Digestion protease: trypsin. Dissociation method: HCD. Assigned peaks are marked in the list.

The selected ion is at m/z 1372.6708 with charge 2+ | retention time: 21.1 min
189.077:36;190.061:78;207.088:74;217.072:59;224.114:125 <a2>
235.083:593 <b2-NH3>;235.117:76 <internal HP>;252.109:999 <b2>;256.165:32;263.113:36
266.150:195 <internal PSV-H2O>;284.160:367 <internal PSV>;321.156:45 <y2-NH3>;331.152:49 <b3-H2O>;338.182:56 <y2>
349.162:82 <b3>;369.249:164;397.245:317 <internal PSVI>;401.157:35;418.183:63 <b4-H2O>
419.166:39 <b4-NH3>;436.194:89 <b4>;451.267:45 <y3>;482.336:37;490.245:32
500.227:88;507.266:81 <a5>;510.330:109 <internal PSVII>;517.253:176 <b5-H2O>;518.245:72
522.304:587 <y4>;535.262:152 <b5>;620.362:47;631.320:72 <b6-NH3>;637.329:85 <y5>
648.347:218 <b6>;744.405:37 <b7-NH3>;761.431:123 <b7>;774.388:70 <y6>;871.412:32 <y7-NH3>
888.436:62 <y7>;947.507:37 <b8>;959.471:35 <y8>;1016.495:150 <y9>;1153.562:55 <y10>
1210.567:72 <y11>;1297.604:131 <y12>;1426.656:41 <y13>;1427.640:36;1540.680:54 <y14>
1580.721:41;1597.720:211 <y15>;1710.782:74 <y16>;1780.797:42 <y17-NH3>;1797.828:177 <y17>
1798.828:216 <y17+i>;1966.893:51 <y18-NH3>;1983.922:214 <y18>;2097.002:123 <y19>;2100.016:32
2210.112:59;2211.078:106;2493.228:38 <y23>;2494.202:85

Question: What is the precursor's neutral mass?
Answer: Mass (neutral) 2743.327 Da, computed as (m/z − 1.00728) × 2.

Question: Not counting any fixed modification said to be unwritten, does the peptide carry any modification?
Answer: No.

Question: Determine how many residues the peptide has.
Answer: It has 25 residues.

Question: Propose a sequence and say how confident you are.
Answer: NHPSVIIWSLGNESGHGANHDALYR (confidence 0.99)

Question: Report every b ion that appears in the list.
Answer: b2, b3, b4, b5, b6, b7 and b8.

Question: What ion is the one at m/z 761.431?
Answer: The peak at m/z 761.431 belongs to b7, i.e. the first 7 residues (NHPSVII), charge 1+.